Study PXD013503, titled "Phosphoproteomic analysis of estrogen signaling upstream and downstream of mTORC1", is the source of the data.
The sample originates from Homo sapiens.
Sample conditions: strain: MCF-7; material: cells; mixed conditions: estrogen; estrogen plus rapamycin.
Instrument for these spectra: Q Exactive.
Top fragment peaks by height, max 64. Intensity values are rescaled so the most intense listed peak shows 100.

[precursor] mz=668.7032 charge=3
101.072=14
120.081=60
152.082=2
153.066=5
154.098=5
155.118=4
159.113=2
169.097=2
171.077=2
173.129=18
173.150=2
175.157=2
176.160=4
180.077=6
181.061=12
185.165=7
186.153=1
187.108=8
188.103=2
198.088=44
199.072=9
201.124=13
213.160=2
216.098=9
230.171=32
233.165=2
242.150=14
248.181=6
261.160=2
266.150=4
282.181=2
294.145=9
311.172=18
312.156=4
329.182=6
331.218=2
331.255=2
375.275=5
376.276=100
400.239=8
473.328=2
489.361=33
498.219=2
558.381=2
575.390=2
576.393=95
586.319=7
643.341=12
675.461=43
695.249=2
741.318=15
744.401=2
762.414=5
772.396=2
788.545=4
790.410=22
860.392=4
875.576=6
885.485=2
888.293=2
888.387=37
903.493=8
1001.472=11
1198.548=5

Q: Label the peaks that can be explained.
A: 376.276 y1; 489.361 y2; 576.393 y3; 675.461 y4; 788.545 y5; 875.576 y6; 331.218 b1; 498.219 b2; 741.318 b4; 888.387 b5; 1001.472 b6; 558.381 y3-H2O; 400.239 b2-H3PO4; 586.319 b3-H3PO4; 643.341 b4-H3PO4; 790.410 b5-H3PO4; 903.493 b6-H3PO4; 1198.548 b8-H2O; 860.392 a5; 159.113 VS-CO internal; 169.097 VS-H2O internal; 173.129 SL-CO internal; 185.165 LV-CO internal; 187.108 VS internal; 188.103 QS-CO internal; 198.088 QS-H2O internal; 201.124 SL internal; 213.160 LV internal; 216.098 QS internal; 233.165 FL-CO internal; 242.150 LQ internal; 261.160 FL internal; 311.172 LQS-H2O internal; 329.182 LQS internal; 101.072 immonium Q; 120.081 immonium F; 230.171 cleaved tag

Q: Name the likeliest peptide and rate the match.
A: (tmt)-TS(ph)WGFLQSLVSIK(tmt)
Reliability: high, 98%
Close rivals: none

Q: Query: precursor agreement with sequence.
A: Theoretical m/z 668.7039; mass error -1.0 ppm.

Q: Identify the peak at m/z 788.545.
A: m/z 788.545 is identified as y5, representing the last 5 residues (LVSIK), charge 1+.